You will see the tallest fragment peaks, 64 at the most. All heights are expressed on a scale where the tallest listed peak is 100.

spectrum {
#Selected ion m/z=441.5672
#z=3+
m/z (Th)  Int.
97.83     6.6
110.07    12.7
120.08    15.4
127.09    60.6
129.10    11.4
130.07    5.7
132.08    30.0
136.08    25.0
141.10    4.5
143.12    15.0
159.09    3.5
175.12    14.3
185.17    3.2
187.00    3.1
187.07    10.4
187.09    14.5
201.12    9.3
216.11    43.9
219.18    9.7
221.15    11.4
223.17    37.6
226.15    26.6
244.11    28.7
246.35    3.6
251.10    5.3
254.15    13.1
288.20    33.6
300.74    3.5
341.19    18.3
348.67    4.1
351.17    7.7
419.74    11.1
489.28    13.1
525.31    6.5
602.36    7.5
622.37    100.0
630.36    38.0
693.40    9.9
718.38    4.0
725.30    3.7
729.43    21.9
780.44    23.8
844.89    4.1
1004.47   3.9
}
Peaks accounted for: y3 341.19, y5 525.31, y6 622.37, y7 693.40, y8 780.44, b2 244.11, y1-H2O 129.10, a2 216.11, imm(H) 110.07, imm(W) 159.09
Best candidate: GWEGLSAPAIHGK
Assignment confidence: 99%
Other possibilities: nothing close
PTMs: none
Formula: C60H91N17O17
Theoretical neutral mass: 1321.6779 Da
Matched intensity: 35%
Bond coverage: 6 of 12
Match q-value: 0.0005
Precursor neutral mass: 1321.680 Da

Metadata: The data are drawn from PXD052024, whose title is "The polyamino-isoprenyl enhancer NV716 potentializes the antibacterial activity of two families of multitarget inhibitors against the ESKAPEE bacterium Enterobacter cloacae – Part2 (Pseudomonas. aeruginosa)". This one is from Pseudomonas aeruginosa BWHPSA046. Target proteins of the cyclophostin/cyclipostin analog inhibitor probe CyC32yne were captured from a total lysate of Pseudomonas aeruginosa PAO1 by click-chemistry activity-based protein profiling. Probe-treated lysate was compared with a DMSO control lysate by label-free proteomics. Conditions of this sample: strain: PAO1; material: total cell lysate; extract: streptavidin enrichment of desthiobiotin-clicked proteins. The digest was prepared with trypsin. Instrument of acquisition: Q Exactive Plus. Fragments with a clear isotope pattern were recalculated as singly charged ions.